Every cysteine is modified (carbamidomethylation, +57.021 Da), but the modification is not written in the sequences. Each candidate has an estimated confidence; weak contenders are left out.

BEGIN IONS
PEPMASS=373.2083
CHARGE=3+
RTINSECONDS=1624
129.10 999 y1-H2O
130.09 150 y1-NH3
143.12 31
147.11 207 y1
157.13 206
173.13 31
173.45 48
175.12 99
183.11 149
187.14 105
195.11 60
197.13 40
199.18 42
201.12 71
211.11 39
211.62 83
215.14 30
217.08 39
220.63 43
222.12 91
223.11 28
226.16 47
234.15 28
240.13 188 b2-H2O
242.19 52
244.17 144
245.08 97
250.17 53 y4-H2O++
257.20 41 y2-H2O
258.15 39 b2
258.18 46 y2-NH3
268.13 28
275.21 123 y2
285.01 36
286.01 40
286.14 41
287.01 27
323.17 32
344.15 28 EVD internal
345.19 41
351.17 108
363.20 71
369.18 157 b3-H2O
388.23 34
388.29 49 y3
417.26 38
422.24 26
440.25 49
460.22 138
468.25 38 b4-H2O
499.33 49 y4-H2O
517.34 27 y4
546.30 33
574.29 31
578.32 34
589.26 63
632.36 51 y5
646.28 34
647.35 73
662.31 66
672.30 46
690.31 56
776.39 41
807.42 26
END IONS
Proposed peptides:
- EKEVDELKK (99%)
Calculated mass: 1116.6027 Da; Cleavages seen: 6 of 8; Protein match: Protein GrpE (grpE, Q8RH07); Residues: 83-91; Organism: Fusobacterium nucleatum

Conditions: Biological source: Fusobacterium nucleatum subsp. nucleatum ATCC 23726. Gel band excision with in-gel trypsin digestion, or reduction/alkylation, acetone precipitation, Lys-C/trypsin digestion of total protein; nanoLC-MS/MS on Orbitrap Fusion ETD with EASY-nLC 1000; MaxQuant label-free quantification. Conditions of this sample: strain: ATCC 23726; material: cells; genome: NZ_CP028109.1. The digest was prepared with trypsin. Measured on Orbitrap Fusion (HCD).